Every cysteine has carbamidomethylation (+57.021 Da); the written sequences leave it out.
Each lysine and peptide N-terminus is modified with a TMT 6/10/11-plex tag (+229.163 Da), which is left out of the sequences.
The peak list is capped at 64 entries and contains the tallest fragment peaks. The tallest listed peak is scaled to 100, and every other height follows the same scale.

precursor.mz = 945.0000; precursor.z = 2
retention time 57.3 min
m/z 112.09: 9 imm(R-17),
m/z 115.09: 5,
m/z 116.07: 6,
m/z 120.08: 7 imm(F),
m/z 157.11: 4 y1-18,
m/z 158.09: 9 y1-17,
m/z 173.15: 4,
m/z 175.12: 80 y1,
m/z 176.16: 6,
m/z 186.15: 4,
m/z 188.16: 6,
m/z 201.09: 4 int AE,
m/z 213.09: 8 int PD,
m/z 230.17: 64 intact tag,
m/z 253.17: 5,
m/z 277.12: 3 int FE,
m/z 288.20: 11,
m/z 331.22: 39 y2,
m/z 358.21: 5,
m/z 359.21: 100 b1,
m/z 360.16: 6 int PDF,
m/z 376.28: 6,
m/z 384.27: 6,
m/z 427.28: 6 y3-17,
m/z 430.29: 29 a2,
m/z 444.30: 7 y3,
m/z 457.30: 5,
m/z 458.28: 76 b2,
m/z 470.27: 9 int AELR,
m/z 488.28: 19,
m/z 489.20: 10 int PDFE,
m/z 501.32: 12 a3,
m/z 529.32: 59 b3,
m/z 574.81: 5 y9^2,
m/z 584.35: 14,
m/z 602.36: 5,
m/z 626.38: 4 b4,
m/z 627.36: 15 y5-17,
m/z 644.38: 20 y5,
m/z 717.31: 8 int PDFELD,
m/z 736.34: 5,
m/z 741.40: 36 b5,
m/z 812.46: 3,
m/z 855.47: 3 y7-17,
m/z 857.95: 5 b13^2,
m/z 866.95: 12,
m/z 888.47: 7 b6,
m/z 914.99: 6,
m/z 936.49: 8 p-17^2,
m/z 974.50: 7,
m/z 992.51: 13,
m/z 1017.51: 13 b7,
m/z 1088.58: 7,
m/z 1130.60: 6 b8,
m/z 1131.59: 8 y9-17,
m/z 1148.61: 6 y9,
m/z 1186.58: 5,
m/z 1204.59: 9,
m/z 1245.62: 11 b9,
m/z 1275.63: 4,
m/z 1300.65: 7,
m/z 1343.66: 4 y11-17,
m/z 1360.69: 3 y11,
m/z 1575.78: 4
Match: EVAPDFELDAELRR
Chance of being right: 90%
Other contenders: none found
Modifications: only the fixed ones; Molecular formula: C80[13C]4H134N21[15N]O27; Mass error: -2.1 ppm; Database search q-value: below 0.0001; Source protein: Titin (Ttn, A2ASS6); Location: 22560-22573; Species: Mus musculus

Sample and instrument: The sample was taken from Mus musculus. For digestion, trypsin was used. Measured on Q Exactive HF.